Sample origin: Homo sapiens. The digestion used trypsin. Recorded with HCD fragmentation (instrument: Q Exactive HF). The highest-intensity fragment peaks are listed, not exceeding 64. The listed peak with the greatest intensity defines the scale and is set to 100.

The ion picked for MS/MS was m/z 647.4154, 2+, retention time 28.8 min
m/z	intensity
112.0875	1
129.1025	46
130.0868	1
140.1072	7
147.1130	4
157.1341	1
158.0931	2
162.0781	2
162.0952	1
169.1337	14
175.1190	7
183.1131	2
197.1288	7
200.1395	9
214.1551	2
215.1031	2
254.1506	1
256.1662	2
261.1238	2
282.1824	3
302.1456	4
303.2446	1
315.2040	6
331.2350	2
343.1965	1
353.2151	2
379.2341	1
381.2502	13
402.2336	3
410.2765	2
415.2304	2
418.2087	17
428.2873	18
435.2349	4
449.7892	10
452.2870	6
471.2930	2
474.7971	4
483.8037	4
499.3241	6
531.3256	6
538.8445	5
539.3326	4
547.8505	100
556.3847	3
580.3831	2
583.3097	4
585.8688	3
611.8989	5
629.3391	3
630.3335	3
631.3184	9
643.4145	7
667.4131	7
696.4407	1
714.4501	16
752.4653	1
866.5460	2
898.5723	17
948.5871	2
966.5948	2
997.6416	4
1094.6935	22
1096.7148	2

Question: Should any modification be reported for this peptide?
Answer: Yes, it carries propionylation on K5 and propionylation on K10.

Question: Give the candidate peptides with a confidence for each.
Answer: AKPVK(prop)ASKPK(prop)K
Match confidence: 90%

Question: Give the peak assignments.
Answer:
129.1025,y1-H2O
130.0868,y1-NH3
147.1130,y1
169.1337,int. PV-CO
183.1131,b2-NH3
197.1288,int. PV
200.1395,b2
256.1662,int. K(prop)A
282.1824,b5-NH3++
331.2350,y2
343.1965,int. K(prop)AS
379.2341,b4-NH3
381.2502,int. PVK(prop)
410.2765,y3-H2O
428.2873,y3
449.7892,y7++
452.2870,int. PVK(prop)A
471.2930,int. K(prop)ASK
499.3241,y8++
538.8445,y9-H2O++
539.3326,y9-NH3++
547.8505,y9++
556.3847,y4
580.3831,b5
611.8989,y10++
643.4145,y5
667.4131,int. PVK(prop)ASK
696.4407,y6-H2O
714.4501,y6
866.5460,b8
898.5723,y7
997.6416,y8
1094.6935,y9

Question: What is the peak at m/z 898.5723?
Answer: You are looking at y7 at m/z 898.5723, which corresponds to the last 7 residues (KASKPKK), charge 1+.

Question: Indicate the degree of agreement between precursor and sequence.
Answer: Against the calculated m/z of 647.4163, the error is -1.4 ppm.

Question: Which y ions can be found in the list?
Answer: y1, y2, y3, y4, y5, y6, y7, y8, y9 and y10.

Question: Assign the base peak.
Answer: The identity of the m/z 547.8505 peak is y9++: the last 9 residues (PVKASKPKK), charge 2+.